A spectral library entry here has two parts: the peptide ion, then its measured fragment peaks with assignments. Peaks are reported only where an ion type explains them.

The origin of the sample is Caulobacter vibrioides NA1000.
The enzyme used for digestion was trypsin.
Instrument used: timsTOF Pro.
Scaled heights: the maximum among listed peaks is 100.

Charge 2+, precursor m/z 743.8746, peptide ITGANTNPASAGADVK
325.185 4 b4-H2O
440.214 11 b5-NH3
457.237 6 b5
489.267 8 y5
540.278 9 b6-H2O
541.261 14 b6-NH3
558.286 4 b6
560.303 13 y6
627.806 10 y14-H2O²⁺
647.330 9 y7
654.318 4 b7-H2O
655.301 5 b7-NH3
672.328 16 b7
678.825 6 y15-NH3²⁺
718.364 4 y8
815.424 97 y9
929.470 20 y10
998.501 6 b11
1030.515 6 y11
1126.556 3 b13
1127.545 4 y12-NH3
1144.566 8 y12
1215.598 3 y13
1255.592 11 y14-NH3
1373.664 34 y15
1486.748 100 parent
Posterior probability: 99%